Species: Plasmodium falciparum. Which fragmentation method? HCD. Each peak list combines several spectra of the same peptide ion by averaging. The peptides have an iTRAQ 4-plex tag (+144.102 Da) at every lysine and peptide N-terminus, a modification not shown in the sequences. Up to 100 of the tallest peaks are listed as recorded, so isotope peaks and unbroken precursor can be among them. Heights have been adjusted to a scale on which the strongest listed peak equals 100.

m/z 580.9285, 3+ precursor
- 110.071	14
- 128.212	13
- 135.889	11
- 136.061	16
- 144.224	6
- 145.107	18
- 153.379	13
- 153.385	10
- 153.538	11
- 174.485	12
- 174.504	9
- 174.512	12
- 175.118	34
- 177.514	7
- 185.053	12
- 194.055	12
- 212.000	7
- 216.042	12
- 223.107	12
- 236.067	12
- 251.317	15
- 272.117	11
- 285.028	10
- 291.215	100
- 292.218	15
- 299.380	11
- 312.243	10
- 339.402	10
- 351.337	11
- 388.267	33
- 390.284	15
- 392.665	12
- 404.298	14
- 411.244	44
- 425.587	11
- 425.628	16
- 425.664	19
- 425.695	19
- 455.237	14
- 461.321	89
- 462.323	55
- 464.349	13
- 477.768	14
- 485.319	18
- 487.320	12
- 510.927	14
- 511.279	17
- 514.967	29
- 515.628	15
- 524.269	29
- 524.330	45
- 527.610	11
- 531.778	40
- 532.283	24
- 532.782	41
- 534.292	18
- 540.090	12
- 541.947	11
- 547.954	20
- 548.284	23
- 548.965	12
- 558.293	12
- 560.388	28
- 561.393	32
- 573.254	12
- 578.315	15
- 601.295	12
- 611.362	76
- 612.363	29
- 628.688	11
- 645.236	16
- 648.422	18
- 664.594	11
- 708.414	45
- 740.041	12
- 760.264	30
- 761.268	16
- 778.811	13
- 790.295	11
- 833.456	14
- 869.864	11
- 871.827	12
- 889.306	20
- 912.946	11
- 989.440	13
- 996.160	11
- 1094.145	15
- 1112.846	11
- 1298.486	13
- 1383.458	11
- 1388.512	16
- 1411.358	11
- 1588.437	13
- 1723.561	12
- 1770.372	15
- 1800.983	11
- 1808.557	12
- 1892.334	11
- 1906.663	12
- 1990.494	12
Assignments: 611.362 (y5); 524.330 (y4); 708.414 (y6); 411.244 (y3); 175.118 (y1); 760.264 (b4); 612.363 (y5 iso1); 889.306 (b5); 145.107 (cleaved tag); 645.236 (b3); 761.268 (b4 iso1); 110.071 (immonium H); 216.042 (immonium Y(ph))
Candidates, best first:
1. QEY[Phospho]DESGPSIVHR, probability 0.99
PTMs: phosphorylation on Y3
Theoretical neutral mass: 1739.7638 Da
Explained intensity: 21%
Bond coverage: 8 of 12
Residues the ladder does not order: Q1-Y3, S6-G7, V11-H12